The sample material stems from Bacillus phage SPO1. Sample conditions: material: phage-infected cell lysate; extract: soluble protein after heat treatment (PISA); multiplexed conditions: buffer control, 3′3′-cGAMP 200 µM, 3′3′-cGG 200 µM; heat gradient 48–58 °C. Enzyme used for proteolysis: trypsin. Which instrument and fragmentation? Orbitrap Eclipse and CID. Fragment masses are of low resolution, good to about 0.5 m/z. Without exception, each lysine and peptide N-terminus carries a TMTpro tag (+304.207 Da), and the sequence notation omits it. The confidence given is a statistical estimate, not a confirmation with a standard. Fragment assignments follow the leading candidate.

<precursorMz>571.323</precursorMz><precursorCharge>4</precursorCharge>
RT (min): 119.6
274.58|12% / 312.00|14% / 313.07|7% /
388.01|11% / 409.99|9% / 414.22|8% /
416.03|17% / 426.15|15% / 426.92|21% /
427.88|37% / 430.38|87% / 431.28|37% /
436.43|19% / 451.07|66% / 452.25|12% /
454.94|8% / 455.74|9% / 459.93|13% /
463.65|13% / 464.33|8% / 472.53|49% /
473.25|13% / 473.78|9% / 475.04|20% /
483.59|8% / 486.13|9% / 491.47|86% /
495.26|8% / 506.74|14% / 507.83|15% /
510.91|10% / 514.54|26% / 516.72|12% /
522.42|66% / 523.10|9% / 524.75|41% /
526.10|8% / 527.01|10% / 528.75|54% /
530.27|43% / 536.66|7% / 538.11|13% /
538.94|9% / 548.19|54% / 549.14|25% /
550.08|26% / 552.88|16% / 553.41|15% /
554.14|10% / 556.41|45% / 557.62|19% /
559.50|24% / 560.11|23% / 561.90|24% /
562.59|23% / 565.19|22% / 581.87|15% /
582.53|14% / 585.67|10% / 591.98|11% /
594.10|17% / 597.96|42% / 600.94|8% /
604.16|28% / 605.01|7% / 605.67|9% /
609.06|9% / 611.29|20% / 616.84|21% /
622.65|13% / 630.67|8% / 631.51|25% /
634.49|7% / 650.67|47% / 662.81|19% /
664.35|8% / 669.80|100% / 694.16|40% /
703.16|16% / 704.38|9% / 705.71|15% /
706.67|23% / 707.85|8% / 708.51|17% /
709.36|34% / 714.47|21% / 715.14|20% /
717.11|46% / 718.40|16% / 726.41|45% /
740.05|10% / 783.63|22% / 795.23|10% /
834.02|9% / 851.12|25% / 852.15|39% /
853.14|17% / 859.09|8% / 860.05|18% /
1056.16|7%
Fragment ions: 451.07 y1 +K | 565.19 y2 +N | 694.16 y3 +E | 472.53 y5 2+ +LH | 594.10 y7 2+ +NE | 650.67 y8 2+ +I | 522.42 y10 3+ +HQ | 597.96 y12 3+ +LI | 604.16 b3 +ADL | 548.19 b7 2+ | 669.80 b9 2+ +NE | 726.41 b10 2+ +L | 530.27 b11 3+ +H | 859.09 b12 2+ +E | 717.11 b4 or b10-H2O 2+ | 452.25 y1 isotope | 605.01 b3 isotope
Leading candidate: ADLIHQINELHENK
How sure: 99%
Other contenders: nothing close
Modified residues: only the fixed ones | Monoisotopic mass: 2281.2676 Da | Share of listed intensity explained: 31% | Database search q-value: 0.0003 | Measured neutral mass: 2281.263 Da